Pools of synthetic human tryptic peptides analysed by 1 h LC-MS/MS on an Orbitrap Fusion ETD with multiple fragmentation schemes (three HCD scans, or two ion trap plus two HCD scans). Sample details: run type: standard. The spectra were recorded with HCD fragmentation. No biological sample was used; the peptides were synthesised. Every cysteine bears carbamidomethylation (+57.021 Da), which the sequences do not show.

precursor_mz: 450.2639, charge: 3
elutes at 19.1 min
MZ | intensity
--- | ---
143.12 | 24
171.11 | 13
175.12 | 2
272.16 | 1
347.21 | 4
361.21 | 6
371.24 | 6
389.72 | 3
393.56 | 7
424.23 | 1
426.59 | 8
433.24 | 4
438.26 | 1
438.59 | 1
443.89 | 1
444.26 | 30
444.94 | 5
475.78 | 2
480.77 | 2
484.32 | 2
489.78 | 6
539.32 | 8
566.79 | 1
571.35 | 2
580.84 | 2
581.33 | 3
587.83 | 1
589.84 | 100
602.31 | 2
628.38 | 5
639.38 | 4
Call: AVTVRGHGSLPVR, 99%
PTMs: none
Elemental formula: C58H101N21O16
Backbone bonds with an ion: 8 of 12
Order taken from the database: V4-H7, P11-V12
Peak identities:
mz,ion
143.12,a2
171.11,b2
175.12,y1
272.16,b3
361.21,b7²⁺
371.24,y3
389.72,b8²⁺
393.56,y11³⁺
424.23,b9-H2O²⁺
426.59,y12³⁺
433.24,b9²⁺
444.26,p-H2O³⁺
480.77,b10-H2O²⁺
484.32,y4
489.78,b10²⁺
539.32,y10²⁺
571.35,y5
580.84,y11-H2O²⁺
581.33,y11-NH3²⁺
587.83,b12²⁺
589.84,y11²⁺
628.38,y6
639.38,y12²⁺